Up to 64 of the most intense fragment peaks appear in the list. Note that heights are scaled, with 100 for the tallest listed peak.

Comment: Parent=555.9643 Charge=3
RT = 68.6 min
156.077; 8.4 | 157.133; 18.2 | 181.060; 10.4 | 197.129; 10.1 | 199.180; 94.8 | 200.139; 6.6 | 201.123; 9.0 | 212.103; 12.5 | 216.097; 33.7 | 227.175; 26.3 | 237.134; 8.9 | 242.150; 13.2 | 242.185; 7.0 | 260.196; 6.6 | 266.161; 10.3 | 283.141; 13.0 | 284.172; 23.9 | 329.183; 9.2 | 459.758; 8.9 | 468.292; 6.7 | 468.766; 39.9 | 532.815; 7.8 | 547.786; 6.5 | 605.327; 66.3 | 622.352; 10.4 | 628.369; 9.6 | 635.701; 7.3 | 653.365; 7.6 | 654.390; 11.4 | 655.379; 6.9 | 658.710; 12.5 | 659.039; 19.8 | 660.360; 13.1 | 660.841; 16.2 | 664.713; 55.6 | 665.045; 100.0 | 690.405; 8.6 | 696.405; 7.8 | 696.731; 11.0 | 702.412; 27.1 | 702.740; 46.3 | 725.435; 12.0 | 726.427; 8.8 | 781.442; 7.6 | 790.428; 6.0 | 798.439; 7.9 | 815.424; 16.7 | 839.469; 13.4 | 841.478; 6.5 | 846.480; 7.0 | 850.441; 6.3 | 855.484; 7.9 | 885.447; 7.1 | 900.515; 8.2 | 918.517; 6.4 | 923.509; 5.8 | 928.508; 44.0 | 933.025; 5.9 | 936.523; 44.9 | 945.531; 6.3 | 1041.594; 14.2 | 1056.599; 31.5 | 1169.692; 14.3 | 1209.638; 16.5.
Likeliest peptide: SQLQPGDHLTDITLK
Estimated confidence: 55%
Observed mass: 1664.871 Da
Peak assignments:
156.077; 8.4 = unassigned | 157.133; 18.2 = unassigned | 181.060; 10.4 = unassigned | 197.129; 10.1 = unassigned | 199.180; 94.8 = unassigned | 200.139; 6.6 = unassigned | 201.123; 9.0 = unassigned | 212.103; 12.5 = unassigned | 216.097; 33.7 = b2 | 227.175; 26.3 = unassigned | 237.134; 8.9 = unassigned | 242.150; 13.2 = unassigned | 242.185; 7.0 = y2-H2O | 260.196; 6.6 = y2 | 266.161; 10.3 = unassigned | 283.141; 13.0 = unassigned | 284.172; 23.9 = unassigned | 329.183; 9.2 = b3 | 459.758; 8.9 = unassigned | 468.292; 6.7 = unassigned | 468.766; 39.9 = unassigned | 532.815; 7.8 = unassigned | 547.786; 6.5 = y10-H2O^2 | 605.327; 66.3 = y11^2 | 622.352; 10.4 = unassigned | 628.369; 9.6 = unassigned | 635.701; 7.3 = unassigned | 653.365; 7.6 = unassigned | 654.390; 11.4 = unassigned | 655.379; 6.9 = unassigned | 658.710; 12.5 = unassigned | 659.039; 19.8 = unassigned | 660.360; 13.1 = y12-H2O^2 | 660.841; 16.2 = y12-NH3^2 | 664.713; 55.6 = unassigned | 665.045; 100.0 = unassigned | 690.405; 8.6 = y6 | 696.405; 7.8 = unassigned | 696.731; 11.0 = unassigned | 702.412; 27.1 = unassigned | 702.740; 46.3 = unassigned | 725.435; 12.0 = unassigned | 726.427; 8.8 = unassigned | 781.442; 7.6 = unassigned | 790.428; 6.0 = unassigned | 798.439; 7.9 = unassigned | 815.424; 16.7 = unassigned | 839.469; 13.4 = unassigned | 841.478; 6.5 = unassigned | 846.480; 7.0 = unassigned | 850.441; 6.3 = unassigned | 855.484; 7.9 = unassigned | 885.447; 7.1 = unassigned | 900.515; 8.2 = unassigned | 918.517; 6.4 = unassigned | 923.509; 5.8 = y8-NH3 | 928.508; 44.0 = unassigned | 933.025; 5.9 = unassigned | 936.523; 44.9 = unassigned | 945.531; 6.3 = unassigned | 1041.594; 14.2 = unassigned | 1056.599; 31.5 = unassigned | 1169.692; 14.3 = unassigned | 1209.638; 16.5 = y11.

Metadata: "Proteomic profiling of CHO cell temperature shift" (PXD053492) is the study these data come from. The sample was taken from Cricetulus griseus. Recorded for this sample: strain: CHO-K1 (monoclonal antibody producing); material: cells; medium: SFM-II; treatment: 37 °C (no shift). Proteins were digested with trypsin. Measured on Orbitrap Eclipse (HCD).